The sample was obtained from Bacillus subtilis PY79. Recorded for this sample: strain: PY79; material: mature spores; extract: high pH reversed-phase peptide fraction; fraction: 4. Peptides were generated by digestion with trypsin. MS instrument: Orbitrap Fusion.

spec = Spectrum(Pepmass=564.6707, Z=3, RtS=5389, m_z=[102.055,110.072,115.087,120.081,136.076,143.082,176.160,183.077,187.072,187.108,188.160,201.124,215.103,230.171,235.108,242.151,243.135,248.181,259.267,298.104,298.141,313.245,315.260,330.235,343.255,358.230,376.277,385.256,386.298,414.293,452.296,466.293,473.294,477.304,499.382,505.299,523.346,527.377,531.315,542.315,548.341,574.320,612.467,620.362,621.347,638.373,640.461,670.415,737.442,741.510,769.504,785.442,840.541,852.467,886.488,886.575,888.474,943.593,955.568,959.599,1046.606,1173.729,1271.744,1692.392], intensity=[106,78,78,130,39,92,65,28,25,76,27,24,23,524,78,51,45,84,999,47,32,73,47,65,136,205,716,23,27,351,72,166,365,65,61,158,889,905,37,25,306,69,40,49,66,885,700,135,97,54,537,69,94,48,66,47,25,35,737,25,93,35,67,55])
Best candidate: [TMT6plex]-LALLEADVN[Deamidated]FK[TMT6plex]
Match probability: 0.99
Alternatives: none in contention
Modifications: a TMT 6/10/11-plex tag on the N-terminus, deamidation on N9 and a TMT 6/10/11-plex tag on K11 | Calculated monoisotopic mass: 1690.9911 Da | Precursor error: -0.5 ppm | Intensity explained: 65% | Backbone bonds with an ion: 10 of 10 | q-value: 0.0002 | From protein: Signal recognition particle protein (ffh, P37105) | Species: Bacillus subtilis | Precursor neutral mass: 1690.990 Da
Ions assigned: Imm-E (102.055), Imm-F (120.081), AD internal (187.072), DV-CO internal (187.108), DV internal (215.103), intact tag (230.171), LE internal (243.135), a1 (315.260), b1 (343.255), y1 (376.277), a2 (386.298), b2 (414.293), a3 (499.382), y2 (523.346), b3 (527.377), y8-H2O++ (574.320), a4 (612.467), y3-H2O (620.362), y3-NH3 (621.347), y3 (638.373), b4 (640.461), y4 (737.442), a5 (741.510), b5 (769.504), b6 (840.541), y5 (852.467), b7 (955.568)